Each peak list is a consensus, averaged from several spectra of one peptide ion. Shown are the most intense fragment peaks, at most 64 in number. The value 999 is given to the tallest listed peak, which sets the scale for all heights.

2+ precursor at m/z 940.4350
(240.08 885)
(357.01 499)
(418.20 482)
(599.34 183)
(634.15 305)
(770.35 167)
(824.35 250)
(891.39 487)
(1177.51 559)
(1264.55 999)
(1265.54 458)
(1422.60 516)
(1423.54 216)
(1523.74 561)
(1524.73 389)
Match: EQVTSASGTEGAQTDDRK [fairly confident]
PTMs: none
Molecular formula: C73H122N24O34
Calculated mass: 1878.8555 Da
Source protein: Protein PLASTID TRANSCRIPTIONALLY ACTIVE 12, chloroplastic (PTAC12, B4FZ81)
Species: Zea mays
Residues the ladder does not order: E1-V3, S5-A6, G8-Q13, T14-D15, D16-K18
Ions assigned:
* 240.08 = b2-H2O
* 357.01 = b3
* 418.20 = y3
* 599.34 = b6-NH3
* 634.15 = y5
* 1177.51 = y11
* 1264.55 = y12
* 1265.54 = y12+i
* 1422.60 = y14
* 1423.54 = y14+i
* 1523.74 = y15
* 1524.73 = y15+i

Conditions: The sample derives from Zea mays. Which fragmentation method? HCD. Low-resolution MS/MS; allow 0.5 m/z on fragment masses.